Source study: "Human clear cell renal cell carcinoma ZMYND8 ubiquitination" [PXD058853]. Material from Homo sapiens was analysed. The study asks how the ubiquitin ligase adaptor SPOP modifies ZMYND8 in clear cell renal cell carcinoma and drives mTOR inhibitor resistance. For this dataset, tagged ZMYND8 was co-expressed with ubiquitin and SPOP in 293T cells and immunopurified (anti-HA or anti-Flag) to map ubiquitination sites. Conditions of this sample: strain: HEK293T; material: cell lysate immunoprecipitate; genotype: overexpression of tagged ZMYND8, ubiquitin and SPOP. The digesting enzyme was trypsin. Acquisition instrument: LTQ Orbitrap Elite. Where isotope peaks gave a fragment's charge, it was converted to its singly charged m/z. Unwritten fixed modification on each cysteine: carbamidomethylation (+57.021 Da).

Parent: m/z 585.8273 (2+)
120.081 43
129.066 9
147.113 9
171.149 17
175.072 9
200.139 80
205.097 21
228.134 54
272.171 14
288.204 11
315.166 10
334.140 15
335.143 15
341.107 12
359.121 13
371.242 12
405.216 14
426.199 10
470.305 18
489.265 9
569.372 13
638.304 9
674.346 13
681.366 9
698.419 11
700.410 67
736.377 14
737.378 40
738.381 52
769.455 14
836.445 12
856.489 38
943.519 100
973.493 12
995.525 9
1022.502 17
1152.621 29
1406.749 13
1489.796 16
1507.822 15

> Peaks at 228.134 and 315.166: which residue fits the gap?
Subtraction gives 87.032, which matches the residue mass of serine (S) (87.032).

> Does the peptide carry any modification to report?
Nope.

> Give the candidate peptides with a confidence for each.
1) NLSSAEVVVPR: 99%

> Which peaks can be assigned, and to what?
943.519: y9, 200.139: a2, 228.134: b2, 856.489: y8, 470.305: y4, 769.455: y7, 272.171: y2, 569.372: y5, 371.242: y3, 698.419: y6, 315.166: b3, 175.072: SS internal